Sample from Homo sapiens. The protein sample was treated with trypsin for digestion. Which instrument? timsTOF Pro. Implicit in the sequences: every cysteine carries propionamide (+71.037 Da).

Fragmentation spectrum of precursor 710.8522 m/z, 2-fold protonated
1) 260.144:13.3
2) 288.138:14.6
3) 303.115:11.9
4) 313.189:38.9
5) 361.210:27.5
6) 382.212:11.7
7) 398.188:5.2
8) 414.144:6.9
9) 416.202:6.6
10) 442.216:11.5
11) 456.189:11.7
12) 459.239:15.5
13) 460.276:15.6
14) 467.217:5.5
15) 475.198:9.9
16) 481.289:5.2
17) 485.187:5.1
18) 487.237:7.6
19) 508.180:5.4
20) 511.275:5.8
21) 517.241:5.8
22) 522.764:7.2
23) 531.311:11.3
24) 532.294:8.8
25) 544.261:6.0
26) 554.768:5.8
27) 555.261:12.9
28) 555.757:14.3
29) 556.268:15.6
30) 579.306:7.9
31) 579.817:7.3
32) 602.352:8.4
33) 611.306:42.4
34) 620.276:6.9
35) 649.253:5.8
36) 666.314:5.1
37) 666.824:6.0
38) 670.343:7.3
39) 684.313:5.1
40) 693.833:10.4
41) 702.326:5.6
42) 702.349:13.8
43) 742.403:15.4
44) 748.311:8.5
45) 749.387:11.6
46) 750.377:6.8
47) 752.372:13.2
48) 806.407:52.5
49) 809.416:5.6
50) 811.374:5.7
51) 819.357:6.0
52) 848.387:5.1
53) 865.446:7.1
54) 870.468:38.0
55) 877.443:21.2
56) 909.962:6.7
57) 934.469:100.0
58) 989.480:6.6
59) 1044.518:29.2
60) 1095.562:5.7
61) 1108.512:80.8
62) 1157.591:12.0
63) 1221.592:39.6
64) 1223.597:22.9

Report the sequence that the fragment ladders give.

The precursor ion at m/z 710.8522 carries charge 2+, so its neutral mass is 1419.690 Da.

We read the y series from the C-terminus, starting from water plus a proton (19.018):
y? 361.210: +342.192 = a mass that would fit R + W
y? 460.276: +99.066 = V
y? 531.311: +71.035 = A
y? 602.352: +71.041 = A
y? 749.387: +147.035 = M(+15.99)
y? 806.407: +57.020 = G
y? 877.443: +71.036 = A
y? 934.469: +57.026 = G
y? 1108.512: +174.043 = C(+71.04)
y? 1221.592: +113.080 = L/I
Gap between the last y ion and the whole peptide (MH+): 199.11 = a mass that would fit A + Q

We read the b series from the N-terminus, starting from a proton (1.007):
b? 313.189: +312.182 = a gap of unknown composition
b? 487.237: +174.048 = C(+71.04)
b? 544.261: +57.024 = G
b? 819.357: +275.096 = a mass that would fit C(+71.04) + T, or M(+15.99) + Q

So far the sequence reads <199.11>LCGAGM[+15.9949]AAV<342.192>, with masses in place of the unread parts. Each L may be isoleucine.

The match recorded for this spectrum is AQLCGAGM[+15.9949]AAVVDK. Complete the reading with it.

199.11 = AQ (calculated 199.096)
342.192 = VDK (calculated 342.190)
The whole peptide comes to 1419.685 Da, against 1419.690 measured.

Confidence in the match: near certain
What each peak is: 260.144: internal LC-CO, 288.138: internal LC, 303.115: internal CGA, 313.189: b3, 361.210: y3, 459.239: a4, 460.276: y4, 487.237: b4, 522.764: y11-CH4SO 2+, 531.311: y5, 544.261: b5, 554.768: y11 2+, 579.306: y12-CH4SO 2+, 602.352: y6, 611.306: y12 2+, 666.314: y13-H2O 2+, 666.824: y13-NH3 2+, 702.326: p-NH3 2+, 749.387: y7, 806.407: y8, 819.357: b8, 870.468: y10-CH4SO, 877.443: y9, 934.469: y10, 1044.518: y11-CH4SO, 1095.562: b12-CH4SO, 1108.512: y11, 1221.592: y12